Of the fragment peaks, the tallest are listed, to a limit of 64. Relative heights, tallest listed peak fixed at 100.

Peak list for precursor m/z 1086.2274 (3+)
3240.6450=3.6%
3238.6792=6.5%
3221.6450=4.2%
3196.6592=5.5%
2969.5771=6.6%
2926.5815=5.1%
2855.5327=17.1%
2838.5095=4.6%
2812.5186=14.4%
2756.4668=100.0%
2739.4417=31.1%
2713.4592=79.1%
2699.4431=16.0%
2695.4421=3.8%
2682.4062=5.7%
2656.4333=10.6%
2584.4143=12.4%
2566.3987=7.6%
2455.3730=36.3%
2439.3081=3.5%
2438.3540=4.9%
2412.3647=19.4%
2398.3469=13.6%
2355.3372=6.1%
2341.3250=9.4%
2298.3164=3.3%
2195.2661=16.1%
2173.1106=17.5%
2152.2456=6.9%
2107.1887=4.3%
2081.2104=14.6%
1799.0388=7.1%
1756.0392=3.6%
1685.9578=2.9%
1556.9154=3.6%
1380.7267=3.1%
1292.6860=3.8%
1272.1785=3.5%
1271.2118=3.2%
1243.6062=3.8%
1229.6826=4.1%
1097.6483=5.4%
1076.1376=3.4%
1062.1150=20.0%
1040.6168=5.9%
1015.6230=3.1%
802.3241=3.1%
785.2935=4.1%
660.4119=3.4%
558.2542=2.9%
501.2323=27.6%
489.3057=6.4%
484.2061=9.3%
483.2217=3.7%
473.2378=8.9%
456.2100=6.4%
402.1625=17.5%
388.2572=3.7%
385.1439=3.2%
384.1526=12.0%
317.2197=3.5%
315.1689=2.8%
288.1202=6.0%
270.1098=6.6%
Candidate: DATNVGDEGGFAPNILENKEGLELLK(carb)TAIGK
Confidence: probable
Next best: none close
Molecular formula: C141H230N38O50
Theoretical neutral mass: 3255.6623 Da
Matched intensity: 61%
Cleavages seen: 17 of 30
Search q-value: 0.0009
Organism: Homo sapiens
Precursor neutral mass: 3255.660 Da
Residues whose order the peaks leave open: D1-T3, F11-A12, P13-I15, N18-L22, E23-L25, I29-K31
Matched peaks:
| m/z | ion |
|---|---|
| 2756.4668 | y26 |
| 2455.3730 | y23 |
| 2739.4417 | y26-17 |
| 501.2323 | b5 |
| 1062.1150 | y19^2 |
| 402.1625 | b4 |
| 2855.5327 | y27 |
| 2699.4431 | y25 |
| 2398.3469 | y22 |
| 2584.4143 | y24 |
| 384.1526 | b4-18 |
| 2341.3250 | y21 |
| 484.2061 | b5-17 |
| 473.2378 | a5 |
| 2566.3987 | y24-18 |
| 1799.0388 | y16 |
| 2969.5771 | y28 |
| 270.1098 | b3-18 |
| 489.3057 | y5 |
| 288.1202 | b3 |
| 2682.4062 | y25-17 |
| 2438.3540 | y23-17 |
| 2838.5095 | y27-17 |
| 785.2935 | b8-17 |
| 483.2217 | b5-18 |
| 388.2572 | y4 |
| 1556.9154 | y14 |
| 317.2197 | y3 |
| 660.4119 | y6 |
| 802.3241 | b8 |
| 1015.6230 | y9 |
| 558.2542 | b6 |
| 1685.9578 | y15 |
| 315.1689 | int. TNV |

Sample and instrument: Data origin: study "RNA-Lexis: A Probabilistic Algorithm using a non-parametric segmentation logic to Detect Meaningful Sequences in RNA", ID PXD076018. The biological material was derived from Homo sapiens. Peptides were generated by digestion with trypsin. Which instrument? Orbitrap Exploris 480. Fragment peaks have been charge-reduced to 1+ wherever their charge could be determined.